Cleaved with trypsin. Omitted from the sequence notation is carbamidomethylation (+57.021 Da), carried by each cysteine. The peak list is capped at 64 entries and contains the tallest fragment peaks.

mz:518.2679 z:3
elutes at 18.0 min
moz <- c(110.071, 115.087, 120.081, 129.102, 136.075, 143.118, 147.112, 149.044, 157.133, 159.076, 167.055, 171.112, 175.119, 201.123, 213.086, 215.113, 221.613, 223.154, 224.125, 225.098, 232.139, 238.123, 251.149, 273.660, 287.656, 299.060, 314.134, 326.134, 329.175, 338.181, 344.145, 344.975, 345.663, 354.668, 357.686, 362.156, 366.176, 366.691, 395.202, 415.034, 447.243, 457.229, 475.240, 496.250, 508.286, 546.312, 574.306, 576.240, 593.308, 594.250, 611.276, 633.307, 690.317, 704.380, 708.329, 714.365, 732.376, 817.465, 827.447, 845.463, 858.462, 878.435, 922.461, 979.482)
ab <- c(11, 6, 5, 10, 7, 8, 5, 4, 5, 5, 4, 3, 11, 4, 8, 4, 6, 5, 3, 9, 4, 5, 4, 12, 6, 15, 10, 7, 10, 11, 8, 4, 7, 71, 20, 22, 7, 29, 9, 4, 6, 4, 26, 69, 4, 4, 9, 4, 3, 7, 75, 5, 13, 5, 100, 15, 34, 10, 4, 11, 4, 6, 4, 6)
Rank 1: HSHIVTGLPDTYGR
Probability: 0.99
PTMs: none
Molecular formula: C68H105N21O21
Calculated monoisotopic mass: 1551.7794 Da
Precursor error: +1.6 ppm
Share of listed intensity explained: 85%
Cleavages seen: 12 of 13
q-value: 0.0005
Ions assigned: 110.071 -> imm(H); 136.075 -> imm(Y); 143.118 -> int. GL-28; 159.076 -> int. TG; 171.112 -> int. GL; 175.119 -> y1; 201.123 -> int. VT; 213.086 -> int. PD; 215.113 -> y2-17; 223.154 -> int. HI-28; 225.098 -> b2; 232.139 -> y2; 238.123 -> b4^2; 251.149 -> int. HI; 287.656 -> b5^2; 314.134 -> int. PDT; 329.175 -> b6-18^2; 338.181 -> b6^2; 344.145 -> b3-18; 345.663 -> y6-18^2; 354.668 -> y6^2; 357.686 -> b7-18^2; 362.156 -> b3; 366.691 -> b7^2; 395.202 -> y3; 447.243 -> a4; 457.229 -> b4-18; 475.240 -> b4; 496.250 -> y4; 546.312 -> a5; 574.306 -> b5; 594.250 -> y5-17; 611.276 -> y5; 690.317 -> y6-18; 704.380 -> a7; 708.329 -> y6; 714.365 -> b7-18; 732.376 -> b7; 817.465 -> a8; 827.447 -> b8-18; 845.463 -> b8; 878.435 -> y8; 979.482 -> y9